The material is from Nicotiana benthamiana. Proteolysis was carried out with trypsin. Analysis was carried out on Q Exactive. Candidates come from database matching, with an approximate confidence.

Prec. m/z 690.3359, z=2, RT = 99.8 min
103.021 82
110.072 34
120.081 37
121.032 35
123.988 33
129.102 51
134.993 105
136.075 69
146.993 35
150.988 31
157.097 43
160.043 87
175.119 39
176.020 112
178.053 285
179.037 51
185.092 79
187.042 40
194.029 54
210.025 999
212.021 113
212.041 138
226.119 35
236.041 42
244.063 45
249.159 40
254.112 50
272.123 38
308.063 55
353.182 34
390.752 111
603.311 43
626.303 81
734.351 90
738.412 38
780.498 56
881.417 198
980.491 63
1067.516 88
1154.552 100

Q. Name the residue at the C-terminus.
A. Arginine [R].

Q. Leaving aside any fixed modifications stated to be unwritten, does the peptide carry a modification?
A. No, there is none to report.

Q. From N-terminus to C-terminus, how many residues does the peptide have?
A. Peptide length = 13 residues.

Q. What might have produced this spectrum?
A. GAPSSVFMEEAVR [0.99]

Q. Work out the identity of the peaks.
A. y_7 (881.417), y_10 (1154.552), y_6 (734.351), y_9 (1067.516), y_11^2 (626.303), y_8 (980.491), internal PSS-18 (254.112), y_5 (603.311), y_1 (175.119), internal PSS (272.123), immonium F (120.081), b_3 (226.119)

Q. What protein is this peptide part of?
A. 2-C-methyl-D-erythritol 2,4-cyclodiphosphate synthase (LOC107774746, W8SGD9, Nicotiana tabacum), residues 144 to 156; number of other genes with the same peptide: 2.

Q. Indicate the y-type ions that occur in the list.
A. y1, y5, y6, y7, y8, y9, y10 and y11.

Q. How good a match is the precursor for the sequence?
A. Calculated m/z: 690.3348; error: +1.6 ppm.

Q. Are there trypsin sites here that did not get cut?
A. No site was missed.